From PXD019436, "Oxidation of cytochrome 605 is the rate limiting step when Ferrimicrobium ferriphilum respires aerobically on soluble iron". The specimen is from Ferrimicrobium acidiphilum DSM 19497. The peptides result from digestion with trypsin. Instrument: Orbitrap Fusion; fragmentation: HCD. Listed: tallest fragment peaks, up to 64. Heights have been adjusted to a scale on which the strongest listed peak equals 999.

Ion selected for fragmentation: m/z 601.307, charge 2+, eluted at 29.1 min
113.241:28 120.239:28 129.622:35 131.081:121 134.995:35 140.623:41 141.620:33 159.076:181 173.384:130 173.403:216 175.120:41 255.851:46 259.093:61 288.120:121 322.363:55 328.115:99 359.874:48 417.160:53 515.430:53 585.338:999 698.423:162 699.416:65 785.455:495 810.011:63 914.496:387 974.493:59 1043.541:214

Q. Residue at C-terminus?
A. R = arginine.

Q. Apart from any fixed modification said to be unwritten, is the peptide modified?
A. Nope.

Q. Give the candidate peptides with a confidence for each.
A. SAEESLPEIAR [99%]

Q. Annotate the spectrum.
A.
  175.120 y(1)
  585.338 y(5)
  698.423 y(6)
  785.455 y(7)
  914.496 y(8)
  1043.541 y(9)
  159.076 b(2)
  288.120 b(3)
  417.160 b(4)
  131.081 a(2)
  259.093 EE internal